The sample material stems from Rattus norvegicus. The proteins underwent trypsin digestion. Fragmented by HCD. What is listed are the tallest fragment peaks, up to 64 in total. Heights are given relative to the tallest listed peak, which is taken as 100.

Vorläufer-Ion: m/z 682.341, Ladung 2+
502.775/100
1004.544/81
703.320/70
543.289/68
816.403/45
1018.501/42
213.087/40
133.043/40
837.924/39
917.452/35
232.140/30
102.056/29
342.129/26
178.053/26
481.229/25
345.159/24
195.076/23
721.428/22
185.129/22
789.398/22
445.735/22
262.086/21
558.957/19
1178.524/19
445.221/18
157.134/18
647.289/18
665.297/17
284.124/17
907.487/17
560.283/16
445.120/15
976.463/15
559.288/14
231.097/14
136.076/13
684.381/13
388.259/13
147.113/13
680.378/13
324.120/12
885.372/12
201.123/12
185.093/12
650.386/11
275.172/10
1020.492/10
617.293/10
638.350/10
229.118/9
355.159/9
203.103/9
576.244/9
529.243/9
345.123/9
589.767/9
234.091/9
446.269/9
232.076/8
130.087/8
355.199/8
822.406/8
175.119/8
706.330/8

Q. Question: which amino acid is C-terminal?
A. Lysine [K].

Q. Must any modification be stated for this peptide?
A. No modification to report.

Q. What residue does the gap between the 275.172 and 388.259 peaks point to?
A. With a residue mass of 113.084, leucine or isoleucine (L/I) matches the gap of 113.087.

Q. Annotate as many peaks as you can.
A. 147.113 y1 +K | 275.172 y2 +Q | 388.259 y3 +I | 650.386 y5 +YV | 721.428 y6 +A | 907.487 y8 +GE | 1004.544 y9 +P | 502.775 y9++ | 231.097 b2 +ET | 130.087 y1-NH3 | 445.735 y8-NH3++ | 213.087 b2-H2O | 342.129 b3-H2O | 102.056 a1 | 203.103 a2 | 284.124 int. EPG | 355.159 int. PGEA | 617.293 int. PGEAYV | 136.076 imm. Y

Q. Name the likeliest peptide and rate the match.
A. ETEPGEAYVIQK (prob. 0.99)